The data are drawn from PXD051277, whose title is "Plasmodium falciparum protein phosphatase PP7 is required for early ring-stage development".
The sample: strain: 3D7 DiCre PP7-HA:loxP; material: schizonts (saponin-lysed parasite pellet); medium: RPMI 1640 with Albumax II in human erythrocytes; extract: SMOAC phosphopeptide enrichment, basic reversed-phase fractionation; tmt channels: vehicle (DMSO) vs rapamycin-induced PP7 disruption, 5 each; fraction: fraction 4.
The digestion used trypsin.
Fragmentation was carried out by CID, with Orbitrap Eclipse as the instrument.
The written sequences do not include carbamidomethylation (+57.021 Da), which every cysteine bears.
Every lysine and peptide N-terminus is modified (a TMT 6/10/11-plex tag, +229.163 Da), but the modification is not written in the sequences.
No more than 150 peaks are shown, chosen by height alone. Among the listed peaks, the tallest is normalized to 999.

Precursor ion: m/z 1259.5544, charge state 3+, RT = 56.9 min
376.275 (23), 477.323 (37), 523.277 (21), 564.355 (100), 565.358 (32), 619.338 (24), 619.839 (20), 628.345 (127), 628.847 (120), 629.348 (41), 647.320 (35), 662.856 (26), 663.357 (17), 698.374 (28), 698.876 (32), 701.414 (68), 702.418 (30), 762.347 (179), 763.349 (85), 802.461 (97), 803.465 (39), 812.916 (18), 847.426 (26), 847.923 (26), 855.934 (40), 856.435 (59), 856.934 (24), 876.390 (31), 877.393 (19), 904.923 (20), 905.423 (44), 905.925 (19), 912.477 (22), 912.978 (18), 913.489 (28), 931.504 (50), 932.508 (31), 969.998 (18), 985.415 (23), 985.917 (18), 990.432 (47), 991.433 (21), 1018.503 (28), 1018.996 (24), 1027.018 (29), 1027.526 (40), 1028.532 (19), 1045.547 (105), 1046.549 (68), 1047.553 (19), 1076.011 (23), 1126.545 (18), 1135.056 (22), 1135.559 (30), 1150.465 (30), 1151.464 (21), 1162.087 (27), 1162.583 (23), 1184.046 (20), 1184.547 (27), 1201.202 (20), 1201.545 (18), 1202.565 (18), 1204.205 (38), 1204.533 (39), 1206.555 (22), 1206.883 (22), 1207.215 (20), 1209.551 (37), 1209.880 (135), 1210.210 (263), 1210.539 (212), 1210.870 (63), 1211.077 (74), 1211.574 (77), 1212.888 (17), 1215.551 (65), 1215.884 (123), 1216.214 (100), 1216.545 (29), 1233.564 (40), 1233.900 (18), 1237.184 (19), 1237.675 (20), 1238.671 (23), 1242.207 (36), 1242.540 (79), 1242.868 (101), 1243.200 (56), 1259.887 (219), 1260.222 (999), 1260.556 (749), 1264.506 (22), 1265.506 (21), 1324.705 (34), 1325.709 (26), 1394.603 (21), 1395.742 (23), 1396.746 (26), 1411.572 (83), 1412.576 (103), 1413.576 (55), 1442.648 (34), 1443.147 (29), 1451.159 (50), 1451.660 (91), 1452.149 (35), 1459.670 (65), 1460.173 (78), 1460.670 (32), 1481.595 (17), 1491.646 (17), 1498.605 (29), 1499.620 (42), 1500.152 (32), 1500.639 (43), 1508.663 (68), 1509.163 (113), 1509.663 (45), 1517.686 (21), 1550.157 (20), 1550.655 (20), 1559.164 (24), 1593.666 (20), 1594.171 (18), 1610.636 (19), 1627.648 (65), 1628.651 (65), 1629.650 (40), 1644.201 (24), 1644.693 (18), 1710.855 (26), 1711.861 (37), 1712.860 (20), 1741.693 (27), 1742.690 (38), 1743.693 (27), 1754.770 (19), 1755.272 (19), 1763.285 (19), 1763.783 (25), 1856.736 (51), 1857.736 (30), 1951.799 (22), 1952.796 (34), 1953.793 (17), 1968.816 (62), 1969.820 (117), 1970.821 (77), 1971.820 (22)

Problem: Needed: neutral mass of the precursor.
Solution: (m/z − 1.00728) × 3 = 3775.641 Da.

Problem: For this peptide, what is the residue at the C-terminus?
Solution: Residue: lysine (K).

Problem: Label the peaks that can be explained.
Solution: {"376.28": "y1 +K", "477.32": "y2 +T", "564.36": "y3 +S", "701.41": "y4 +H", "802.46": "y5 +T", "931.50": "y6 +E", "1045.55": "y7 +N", "523.28": "y7^2+", "628.35": "y9^2+ +PI", "904.92": "y14^2+", "647.32": "b4", "762.35": "b5 +D", "876.39": "b6 +N", "990.43": "b7 +N", "1150.47": "b8 +C", "1264.51": "b9 +N", "1411.57": "b10 +F", "1498.61": "b11 +S", "1627.65": "b12 +E", "1741.69": "b13 +N", "1968.82": "b15 +NI", "913.49": "y6-H2O", "619.34": "y9-H2O^2+", "1324.71": "y10-H3PO4", "662.86": "y10-H3PO4^2+", "1395.74": "y11-H3PO4", "698.37": "y11-H3PO4^2+", "1710.86": "y14-H3PO4", "855.93": "y14-H3PO4^2+", "912.48": "y15-H3PO4^2+", "1951.80": "b15-NH3", "565.36": "y3 isotope", "619.84": "y9-H2O^2+ isotope", "628.85": "y9^2+ isotope", "629.35": "y9^2+ 2nd isotope", "663.36": "y10-H3PO4^2+ isotope", "698.88": "y11-H3PO4^2+ isotope", "702.42": "y4 isotope", "763.35": "b5 isotope", "803.47": "y5 isotope", "856.44": "y14-H3PO4^2+ isotope", "856.93": "y14-H3PO4^2+ 2nd isotope", "877.39": "b6 isotope", "912.98": "y15-H3PO4^2+ isotope", "932.51": "y6 isotope", "991.43": "b7 isotope", "1046.55": "y7 isotope", "1047.55": "y7 2nd isotope", "1151.46": "b8 isotope", "1265.51": "b9 isotope", "1325.71": "y10-H3PO4 isotope", "1396.75": "y11-H3PO4 isotope", "1412.58": "b10 isotope", "1413.58": "b10 2nd isotope", "1499.62": "b11 isotope", "1628.65": "b12 isotope", "1629.65": "b12 2nd isotope", "1711.86": "y14-H3PO4 isotope", "1712.86": "y14-H3PO4 2nd isotope", "1742.69": "b13 isotope", "1743.69": "b13 2nd isotope", "1952.80": "b15-NH3 isotope", "1953.79": "b15-NH3 2nd isotope", "1969.82": "b15 isotope", "1970.82": "b15 2nd isotope", "1971.82": "b15 3rd isotope"}

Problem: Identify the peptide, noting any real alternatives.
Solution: NSSEDNNCNFSENNISNNAS[Phospho]PINETHSTK 0.99

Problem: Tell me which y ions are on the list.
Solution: y1, y2, y3, y4, y5, y6, y7, y9 and y14.